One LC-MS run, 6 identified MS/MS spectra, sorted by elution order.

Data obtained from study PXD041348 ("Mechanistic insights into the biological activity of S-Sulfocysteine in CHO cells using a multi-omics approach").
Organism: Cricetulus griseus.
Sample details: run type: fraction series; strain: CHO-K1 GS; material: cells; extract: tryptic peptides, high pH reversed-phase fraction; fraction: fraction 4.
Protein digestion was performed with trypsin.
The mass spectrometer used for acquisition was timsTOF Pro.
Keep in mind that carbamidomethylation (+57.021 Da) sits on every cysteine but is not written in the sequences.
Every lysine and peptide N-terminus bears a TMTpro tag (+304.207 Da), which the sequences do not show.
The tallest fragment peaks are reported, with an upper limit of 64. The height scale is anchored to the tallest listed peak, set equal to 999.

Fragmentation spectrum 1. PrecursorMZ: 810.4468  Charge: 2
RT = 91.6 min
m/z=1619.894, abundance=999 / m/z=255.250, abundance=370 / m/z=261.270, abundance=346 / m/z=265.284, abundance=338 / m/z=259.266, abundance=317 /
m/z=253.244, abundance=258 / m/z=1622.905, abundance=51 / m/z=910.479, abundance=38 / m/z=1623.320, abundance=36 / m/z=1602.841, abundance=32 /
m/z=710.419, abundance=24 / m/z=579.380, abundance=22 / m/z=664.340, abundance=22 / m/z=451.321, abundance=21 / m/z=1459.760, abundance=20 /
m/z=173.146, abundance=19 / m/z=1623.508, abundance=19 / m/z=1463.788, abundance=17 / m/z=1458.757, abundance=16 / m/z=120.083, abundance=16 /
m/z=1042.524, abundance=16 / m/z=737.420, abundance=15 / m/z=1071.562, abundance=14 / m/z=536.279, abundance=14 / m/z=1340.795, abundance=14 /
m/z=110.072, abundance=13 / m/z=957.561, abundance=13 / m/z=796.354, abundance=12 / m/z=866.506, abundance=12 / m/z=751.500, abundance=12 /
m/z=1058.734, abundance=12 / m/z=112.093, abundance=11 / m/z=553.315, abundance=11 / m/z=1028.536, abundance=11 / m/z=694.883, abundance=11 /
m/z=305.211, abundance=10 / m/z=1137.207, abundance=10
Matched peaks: 1619.894: prec, 910.479: b(5), 710.419: y(3), 579.380: y(2), 664.340: b(3), 451.321: y(1), 120.083: F immonium, 536.279: b(2)
Possible sequences:
* ACQFVMQK (very likely, 90%)

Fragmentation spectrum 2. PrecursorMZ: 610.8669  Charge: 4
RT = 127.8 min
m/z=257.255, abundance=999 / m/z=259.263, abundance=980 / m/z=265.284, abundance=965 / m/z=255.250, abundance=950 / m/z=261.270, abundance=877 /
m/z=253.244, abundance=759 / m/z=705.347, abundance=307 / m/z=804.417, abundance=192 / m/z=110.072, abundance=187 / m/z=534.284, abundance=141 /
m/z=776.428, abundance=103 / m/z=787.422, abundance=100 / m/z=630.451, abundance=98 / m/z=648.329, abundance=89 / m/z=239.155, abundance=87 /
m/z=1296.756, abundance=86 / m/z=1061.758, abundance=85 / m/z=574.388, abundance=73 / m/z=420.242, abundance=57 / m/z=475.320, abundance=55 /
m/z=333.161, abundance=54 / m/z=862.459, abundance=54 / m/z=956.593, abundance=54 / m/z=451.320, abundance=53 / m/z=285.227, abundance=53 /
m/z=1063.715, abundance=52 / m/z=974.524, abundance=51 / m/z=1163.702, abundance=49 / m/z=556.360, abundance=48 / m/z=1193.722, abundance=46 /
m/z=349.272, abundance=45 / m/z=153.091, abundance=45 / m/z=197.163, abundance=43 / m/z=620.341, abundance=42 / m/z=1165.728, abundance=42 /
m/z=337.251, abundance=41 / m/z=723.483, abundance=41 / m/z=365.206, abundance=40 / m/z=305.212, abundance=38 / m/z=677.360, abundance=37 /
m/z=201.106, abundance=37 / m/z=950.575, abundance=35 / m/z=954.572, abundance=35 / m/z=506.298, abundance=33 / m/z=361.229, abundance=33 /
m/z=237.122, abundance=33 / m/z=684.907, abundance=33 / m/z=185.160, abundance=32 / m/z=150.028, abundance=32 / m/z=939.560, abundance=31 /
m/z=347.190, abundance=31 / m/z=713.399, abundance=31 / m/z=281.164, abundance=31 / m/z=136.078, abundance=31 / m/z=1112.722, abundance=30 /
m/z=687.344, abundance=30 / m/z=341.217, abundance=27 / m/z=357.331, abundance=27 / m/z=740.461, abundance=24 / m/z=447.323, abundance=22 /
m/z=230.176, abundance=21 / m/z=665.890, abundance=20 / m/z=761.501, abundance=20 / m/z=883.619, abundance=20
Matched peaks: 705.347: b(4), 804.417: b(5), 534.284: b(2), 648.329: b(3), 420.242: b(1), 451.320: y(1), 974.524: b(7), 556.360: y(4)²⁺, 305.212: whole tag, 687.344: b(4)-H2O, 883.619: y(2)
Possible sequences:
* DNNGVIGLLEPMKK (very likely, 90%)

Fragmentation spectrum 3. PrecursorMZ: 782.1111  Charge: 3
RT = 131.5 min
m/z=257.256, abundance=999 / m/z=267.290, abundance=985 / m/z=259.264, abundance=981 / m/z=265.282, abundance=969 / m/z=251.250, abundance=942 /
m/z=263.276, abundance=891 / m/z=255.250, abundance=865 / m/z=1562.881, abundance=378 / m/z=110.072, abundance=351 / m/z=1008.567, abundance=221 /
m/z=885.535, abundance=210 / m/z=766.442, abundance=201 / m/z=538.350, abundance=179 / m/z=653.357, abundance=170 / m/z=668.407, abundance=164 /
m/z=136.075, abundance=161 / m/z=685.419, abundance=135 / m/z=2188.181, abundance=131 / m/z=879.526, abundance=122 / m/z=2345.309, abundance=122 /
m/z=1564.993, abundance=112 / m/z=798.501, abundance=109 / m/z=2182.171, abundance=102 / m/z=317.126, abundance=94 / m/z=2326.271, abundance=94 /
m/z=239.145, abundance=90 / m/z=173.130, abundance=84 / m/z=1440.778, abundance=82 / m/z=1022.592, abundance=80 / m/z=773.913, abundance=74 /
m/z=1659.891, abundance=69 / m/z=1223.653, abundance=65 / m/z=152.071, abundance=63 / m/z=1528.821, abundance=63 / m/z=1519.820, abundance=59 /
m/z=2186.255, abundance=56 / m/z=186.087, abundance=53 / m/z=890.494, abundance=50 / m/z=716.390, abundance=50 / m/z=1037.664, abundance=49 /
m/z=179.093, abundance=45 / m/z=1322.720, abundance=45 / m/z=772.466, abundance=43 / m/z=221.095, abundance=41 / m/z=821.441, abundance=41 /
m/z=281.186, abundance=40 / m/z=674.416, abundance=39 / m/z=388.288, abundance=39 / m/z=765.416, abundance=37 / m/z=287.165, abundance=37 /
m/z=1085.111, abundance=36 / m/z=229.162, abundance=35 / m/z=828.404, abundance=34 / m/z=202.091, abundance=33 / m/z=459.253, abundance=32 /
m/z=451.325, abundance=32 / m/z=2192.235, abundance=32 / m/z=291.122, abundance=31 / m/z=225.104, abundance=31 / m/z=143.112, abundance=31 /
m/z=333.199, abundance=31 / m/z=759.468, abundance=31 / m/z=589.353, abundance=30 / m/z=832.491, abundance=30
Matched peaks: 110.072: H immonium, 1008.567: b(6), 885.535: y(5), 766.442: b(4), 538.350: y(2), 653.357: b(3), 136.075: Y immonium, 685.419: y(3), 879.526: b(5), 798.501: y(4), 1022.592: y(6), 773.913: b(11)²⁺, 1659.891: b(12), 1223.653: y(8), 1528.821: b(11)-H2O, 1322.720: b(9), 821.441: b(12)-H2O²⁺, 451.325: y(1)
Possible sequences:
* YGQLIEINSHSLFSK (near certain, 99%)

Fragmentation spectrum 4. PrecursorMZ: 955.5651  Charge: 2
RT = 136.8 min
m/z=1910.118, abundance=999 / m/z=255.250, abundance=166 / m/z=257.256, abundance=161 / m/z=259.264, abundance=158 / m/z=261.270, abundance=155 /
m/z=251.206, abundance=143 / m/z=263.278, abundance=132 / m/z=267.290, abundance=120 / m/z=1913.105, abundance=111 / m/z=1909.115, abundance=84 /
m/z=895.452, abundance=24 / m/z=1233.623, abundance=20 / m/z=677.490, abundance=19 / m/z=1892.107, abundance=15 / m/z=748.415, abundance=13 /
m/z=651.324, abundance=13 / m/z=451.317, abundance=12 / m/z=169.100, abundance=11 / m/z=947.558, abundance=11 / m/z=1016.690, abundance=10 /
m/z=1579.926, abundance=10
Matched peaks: 1910.118: prec, 895.452: b(6), 1233.623: b(10), 677.490: y(3), 651.324: b(4), 451.317: y(1)
Possible sequences:
* DSGSPFPAAVILK (very likely, 90%)

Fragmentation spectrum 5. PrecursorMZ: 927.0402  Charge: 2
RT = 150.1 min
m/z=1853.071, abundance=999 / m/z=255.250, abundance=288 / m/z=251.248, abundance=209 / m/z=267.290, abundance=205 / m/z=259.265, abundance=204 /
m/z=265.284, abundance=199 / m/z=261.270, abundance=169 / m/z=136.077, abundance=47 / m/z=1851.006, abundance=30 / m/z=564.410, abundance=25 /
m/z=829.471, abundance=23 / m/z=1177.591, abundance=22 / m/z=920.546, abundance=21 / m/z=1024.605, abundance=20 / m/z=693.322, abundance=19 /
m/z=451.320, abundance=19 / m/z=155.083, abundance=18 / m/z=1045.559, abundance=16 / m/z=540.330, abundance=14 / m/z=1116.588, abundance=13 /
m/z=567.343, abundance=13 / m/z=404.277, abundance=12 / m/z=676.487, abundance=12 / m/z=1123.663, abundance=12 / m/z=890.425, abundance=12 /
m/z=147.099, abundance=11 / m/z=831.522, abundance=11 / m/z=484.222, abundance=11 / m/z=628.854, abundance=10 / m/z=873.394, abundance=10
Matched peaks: 1853.071: prec, 136.077: Y immonium, 564.410: y(2), 829.471: b(4), 920.546: y(5)-NH3, 1024.605: y(6), 451.320: y(1), 1045.559: b(6), 567.343: b(2), 404.277: b(1), 1123.663: y(7)
Possible sequences:
* VYYVSEMILK (very likely, 90%)

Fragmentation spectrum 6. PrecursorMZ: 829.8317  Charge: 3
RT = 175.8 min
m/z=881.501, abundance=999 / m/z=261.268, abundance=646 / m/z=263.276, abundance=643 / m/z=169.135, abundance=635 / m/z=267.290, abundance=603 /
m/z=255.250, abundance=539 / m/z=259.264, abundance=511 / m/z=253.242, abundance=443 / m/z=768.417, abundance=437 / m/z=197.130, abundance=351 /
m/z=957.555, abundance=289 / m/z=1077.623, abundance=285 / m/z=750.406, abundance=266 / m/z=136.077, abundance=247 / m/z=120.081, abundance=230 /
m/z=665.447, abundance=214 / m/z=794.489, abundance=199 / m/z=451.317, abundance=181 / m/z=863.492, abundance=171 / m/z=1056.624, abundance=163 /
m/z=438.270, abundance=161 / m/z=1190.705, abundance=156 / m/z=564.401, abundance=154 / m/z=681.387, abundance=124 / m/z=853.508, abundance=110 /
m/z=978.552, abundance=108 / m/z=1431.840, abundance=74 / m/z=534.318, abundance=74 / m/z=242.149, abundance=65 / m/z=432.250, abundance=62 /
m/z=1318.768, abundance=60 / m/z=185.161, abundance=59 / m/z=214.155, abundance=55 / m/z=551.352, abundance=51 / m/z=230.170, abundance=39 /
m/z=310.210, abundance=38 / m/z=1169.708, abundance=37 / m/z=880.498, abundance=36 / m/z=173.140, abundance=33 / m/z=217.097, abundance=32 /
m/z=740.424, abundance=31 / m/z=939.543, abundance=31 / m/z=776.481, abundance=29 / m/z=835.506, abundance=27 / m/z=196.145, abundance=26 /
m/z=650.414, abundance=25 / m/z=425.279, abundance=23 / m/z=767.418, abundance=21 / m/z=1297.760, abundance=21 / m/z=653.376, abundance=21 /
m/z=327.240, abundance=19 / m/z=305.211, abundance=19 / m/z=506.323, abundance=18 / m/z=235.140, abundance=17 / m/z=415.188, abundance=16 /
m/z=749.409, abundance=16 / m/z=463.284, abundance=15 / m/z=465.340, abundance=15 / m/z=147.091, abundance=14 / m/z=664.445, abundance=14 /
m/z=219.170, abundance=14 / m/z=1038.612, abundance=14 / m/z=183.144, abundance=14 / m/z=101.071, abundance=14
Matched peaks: 881.501: b(6), 768.417: b(5), 957.555: y(5), 1077.623: b(8), 750.406: b(5)-H2O, 136.077: Y immonium, 120.081: F immonium, 665.447: y(3), 794.489: y(4), 451.317: y(1), 863.492: b(6)-H2O, 1056.624: y(6), 438.270: internal-PVIQ, 1190.705: b(9), 564.401: y(2), 681.387: b(4), 853.508: a(6), 978.552: b(7), 1431.840: b(11), 534.318: b(3), 242.149: internal-IQ, 1318.768: b(10), 214.155: internal-IQ-CO, 551.352: internal-PVIQI, 310.210: internal-IPV, 1169.708: y(7), 740.424: a(5), 939.543: y(5)-H2O, 776.481: y(4)-H2O, 1297.760: y(8), 305.211: whole tag, 506.323: a(3), 463.284: b(2), 1038.612: y(6)-H2O, 101.071: Q immonium
Possible sequences:
* TGAFSIPVIQIVYETLK (near certain, 99%)